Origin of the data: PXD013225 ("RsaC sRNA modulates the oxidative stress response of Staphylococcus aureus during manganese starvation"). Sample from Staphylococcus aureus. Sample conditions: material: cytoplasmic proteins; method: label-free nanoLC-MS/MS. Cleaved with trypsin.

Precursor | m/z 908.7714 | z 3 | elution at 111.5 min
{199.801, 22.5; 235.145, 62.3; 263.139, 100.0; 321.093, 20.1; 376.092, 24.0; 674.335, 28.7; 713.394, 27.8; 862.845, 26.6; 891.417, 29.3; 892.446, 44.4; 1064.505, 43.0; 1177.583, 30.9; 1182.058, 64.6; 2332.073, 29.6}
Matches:
- VYVPNDDEGRTTTVIGN[Deamidated]AFPDSEVK (probable, 90%)
Elemental formula: C118H182N30O44
Theoretical neutral mass: 2723.2926 Da
Error: -0.1 ppm
Intensity explained: 73%
Bonds covered: 6 of 24
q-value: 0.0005
Source protein: DNA-directed RNA polymerase subunit beta (rpoB, Q932F8)
Organism: Staphylococcus aureus
Observed mass: 2723.292 Da
Order not fixed by the main ion series: V1-Y2, P4-V14, G16-N17, A18-F19, P20-K25
Peak annotations: 674.335 y6, 892.446 y8, 1064.505 y10, 1177.583 y11, 1182.058 y22^2, 263.139 b2, 2332.073 b22-H2O, 235.145 a2